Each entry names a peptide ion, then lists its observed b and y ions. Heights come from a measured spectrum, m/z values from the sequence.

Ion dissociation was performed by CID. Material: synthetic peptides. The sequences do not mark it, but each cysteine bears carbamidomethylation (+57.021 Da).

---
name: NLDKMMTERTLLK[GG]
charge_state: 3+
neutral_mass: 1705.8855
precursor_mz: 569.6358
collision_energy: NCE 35
moz: [723.8758,261.1557,796.9286,740.3865,667.3338,560.2679,374.2398,733.3372,553.3054,228.1343,471.2562,487.3239,588.3715,610.7917,343.1612,437.2613,602.2966,682.8730,244.1656,367.1722,974.5629]
intensity: [100,29,27,25,20,15,13,10,8,5,5,4,4,4,3,3,3,3,1,1,1]
assignment: ["b(12)^2+","y(1)","y(12)^2+","y(11)^2+","b(11)^2+","b(9)^2+","y(2)","b(6)","y(8)^2+","b(2)","b(4)","y(3)","y(4)","b(10)^2+","b(3)","y(6)^2+","b(5)","y(10)^2+","y(3)^2+","b(6)^2+","y(7)"]

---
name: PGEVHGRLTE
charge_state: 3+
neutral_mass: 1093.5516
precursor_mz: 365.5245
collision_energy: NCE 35
moz: [499.2567,575.3148,406.2247,260.6294,284.1241,474.2565,383.1925,423.7327,148.0604,712.3737,470.7460,155.0815,249.1081,289.1401,518.2933]
intensity: [100,44,27,19,13,13,9,8,5,5,4,3,3,2,1]
assignment: ["y(9)^2+","y(5)","y(7)^2+","b(5)^2+","b(3)","b(9)^2+","b(4)","b(8)^2+","y(1)","y(6)","y(8)^2+","b(2)","y(2)","b(6)^2+","y(4)"]

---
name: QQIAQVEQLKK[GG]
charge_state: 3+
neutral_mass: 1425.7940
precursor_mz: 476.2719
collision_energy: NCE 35
moz: [529.3036,429.7558,630.3933,502.3347,585.8457,493.7851,380.2216,389.2507,569.3042,759.4359,649.8750,668.3726,261.1557,315.7003,441.2456,583.8300,858.5043,797.4152,257.1244,370.2085,925.4738,251.6710,1038.5579,195.1290]
intensity: [100,72,68,39,38,37,30,30,29,29,24,21,18,13,7,7,7,5,4,3,3,2,2,1]
assignment: ["y(8)^2+","y(6)^2+","y(4)","y(3)","y(9)^2+","y(7)^2+","y(5)^2+","y(2)","b(5)","y(5)","y(10)^2+","b(6)","y(1)","y(4)^2+","b(4)","b(10)^2+","y(6)","b(7)","b(2)","b(3)","b(8)","y(3)^2+","b(9)","y(2)^2+"]

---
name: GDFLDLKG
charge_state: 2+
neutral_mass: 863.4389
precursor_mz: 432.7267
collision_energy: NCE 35
moz: [346.7025,395.2107,320.1241,545.3293,692.3978,317.2183,204.1343,173.0557,661.3192,548.2351,404.2160,789.4141]
intensity: [100,95,83,81,73,71,39,27,27,19,18,12]
assignment: ["y(6)^2+","b(7)^2+","b(3)","y(5)","y(6)","y(3)","y(2)","b(2)","b(6)","b(5)","y(7)^2+","b(7)"]

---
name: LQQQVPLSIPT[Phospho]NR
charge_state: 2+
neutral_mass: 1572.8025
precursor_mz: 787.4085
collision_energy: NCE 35
moz: [977.4816,1007.5884,567.2286,597.3355,767.3447,470.1759,680.3127,807.4723,666.8372,880.4288,894.5043,1076.5499,498.2671,370.2085,289.1619,242.1499,730.8665,1399.6981,489.2444,602.8079,1104.6411,1204.6085]
intensity: [100,64,55,48,19,14,12,10,8,8,7,7,6,4,3,2,2,2,1,1,1,1]
assignment: ["y(8)","b(9)","y(4)","b(5)","y(6)","y(3)","y(5)","b(7)","y(11)^2+","y(7)","b(8)","y(9)","b(4)","b(3)","y(2)","b(2)","y(12)^2+","b(12)","y(8)^2+","y(10)^2+","b(10)","y(10)"]

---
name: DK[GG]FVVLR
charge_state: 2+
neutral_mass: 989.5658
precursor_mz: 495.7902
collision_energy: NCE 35
moz: [633.4083,486.3398,438.2767,387.2714,358.1721,288.2030,604.3090,703.3774,505.2405,816.4614,175.1190,243.6736,408.7343]
intensity: [100,65,38,36,24,22,18,13,12,10,9,2,1]
assignment: ["y(5)","y(4)","y(6)^2+","y(3)","b(2)","y(2)","b(4)","b(5)","b(3)","b(6)","y(1)","y(4)^2+","b(6)^2+"]

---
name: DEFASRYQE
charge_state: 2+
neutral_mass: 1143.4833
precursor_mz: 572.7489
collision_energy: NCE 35
moz: [499.2223,682.3155,753.3526,997.4374,900.4210,450.7141,706.3155,869.3788,245.0768,463.1823,550.2144,392.1452,439.1823,595.2834,515.2354,353.6614,276.1190,435.1931,377.1799,341.6614,298.1454]
intensity: [100,88,85,72,65,61,56,50,47,46,46,44,36,21,18,14,11,8,6,4,3]
assignment: ["b(8)^2+","y(5)","y(6)","b(8)","y(7)","y(7)^2+","b(6)","b(7)","b(2)","b(4)","b(5)","b(3)","y(3)","y(4)","y(8)^2+","b(6)^2+","y(2)","b(7)^2+","y(6)^2+","y(5)^2+","y(4)^2+"]

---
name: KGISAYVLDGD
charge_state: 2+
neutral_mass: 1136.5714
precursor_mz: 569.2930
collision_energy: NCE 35
moz: [719.4086,832.4927,947.5197,419.1772,502.7742,620.3402,306.0932,518.2457,457.2769,474.2635,681.3090,191.0663,1004.5411,416.7500,839.3781,386.2398,229.1421,299.2078,752.3461,360.2080]
intensity: [100,79,55,34,30,29,25,20,15,15,15,13,10,9,5,4,3,3,3,2]
assignment: ["b(7)","b(8)","b(9)","y(4)","b(10)^2+","b(6)","y(3)","y(5)","b(5)","b(9)^2+","y(6)","y(2)","b(10)","b(8)^2+","y(8)","b(4)","b(5)^2+","b(3)","y(7)","b(7)^2+"]